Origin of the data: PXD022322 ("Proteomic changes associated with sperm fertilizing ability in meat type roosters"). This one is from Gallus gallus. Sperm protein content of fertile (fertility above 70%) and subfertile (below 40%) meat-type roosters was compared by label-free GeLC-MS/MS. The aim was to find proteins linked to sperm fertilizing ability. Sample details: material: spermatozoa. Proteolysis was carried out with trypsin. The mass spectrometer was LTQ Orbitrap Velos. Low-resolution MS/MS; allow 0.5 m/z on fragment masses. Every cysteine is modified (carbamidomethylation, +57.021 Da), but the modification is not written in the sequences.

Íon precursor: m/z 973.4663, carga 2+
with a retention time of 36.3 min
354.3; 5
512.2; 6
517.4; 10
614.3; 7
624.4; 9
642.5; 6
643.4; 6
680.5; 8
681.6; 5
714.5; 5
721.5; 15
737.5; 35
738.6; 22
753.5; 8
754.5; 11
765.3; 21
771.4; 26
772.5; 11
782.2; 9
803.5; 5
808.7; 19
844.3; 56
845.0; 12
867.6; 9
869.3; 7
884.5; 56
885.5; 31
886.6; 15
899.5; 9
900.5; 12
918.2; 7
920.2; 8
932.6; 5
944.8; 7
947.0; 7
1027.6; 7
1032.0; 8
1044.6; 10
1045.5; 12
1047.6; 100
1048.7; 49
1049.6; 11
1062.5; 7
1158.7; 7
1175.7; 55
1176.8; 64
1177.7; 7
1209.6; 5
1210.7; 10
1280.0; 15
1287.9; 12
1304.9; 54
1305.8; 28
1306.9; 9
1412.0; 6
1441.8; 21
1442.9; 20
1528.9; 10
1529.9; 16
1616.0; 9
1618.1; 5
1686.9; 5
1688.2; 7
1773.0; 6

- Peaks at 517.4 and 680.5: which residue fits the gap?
  The peaks are 163.1 apart, matching tyrosine (Y) with residue mass 163.1.

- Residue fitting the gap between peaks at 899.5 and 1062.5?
  A gap of 163.0 fits tyrosine (Y), residue mass 163.1.

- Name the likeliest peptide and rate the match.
  CVASSHEKYFGYTGALR
Confidence: 0.99

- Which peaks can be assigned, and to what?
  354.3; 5 [unknown]
512.2; 6 [unknown]
517.4; 10 [y5]
614.3; 7 [a6]
624.4; 9 [b6-H2O]
642.5; 6 [b6]
643.4; 6 [unknown]
680.5; 8 [y6]
681.6; 5 [unknown]
714.5; 5 [unknown]
721.5; 15 [y12++]
737.5; 35 [y7]
738.6; 22 [y7 iso1]
753.5; 8 [b7-H2O]
754.5; 11 [unknown]
765.3; 21 [unknown]
771.4; 26 [b7]
772.5; 11 [b7 iso1]
782.2; 9 [unknown]
803.5; 5 [unknown]
808.7; 19 [y14++]
844.3; 56 [y15++]
845.0; 12 [unknown]
867.6; 9 [unknown]
869.3; 7 [unknown]
884.5; 56 [y8]
885.5; 31 [y8 iso1]
886.6; 15 [unknown]
899.5; 9 [b8]
900.5; 12 [unknown]
918.2; 7 [unknown]
920.2; 8 [unknown]
932.6; 5 [unknown]
944.8; 7 [unknown]
947.0; 7 [unknown]
1027.6; 7 [unknown]
1032.0; 8 [unknown]
1044.6; 10 [b9-H2O]
1045.5; 12 [b9-NH3]
1047.6; 100 [y9]
1048.7; 49 [y9 iso1]
1049.6; 11 [unknown]
1062.5; 7 [b9]
1158.7; 7 [y10-NH3]
1175.7; 55 [y10]
1176.8; 64 [unknown]
1177.7; 7 [unknown]
1209.6; 5 [b10]
1210.7; 10 [unknown]
1280.0; 15 [unknown]
1287.9; 12 [unknown]
1304.9; 54 [y11]
1305.8; 28 [y11 iso1]
1306.9; 9 [unknown]
1412.0; 6 [unknown]
1441.8; 21 [y12]
1442.9; 20 [y12 iso1]
1528.9; 10 [y13]
1529.9; 16 [unknown]
1616.0; 9 [y14]
1618.1; 5 [unknown]
1686.9; 5 [y15]
1688.2; 7 [unknown]
1773.0; 6 [unknown]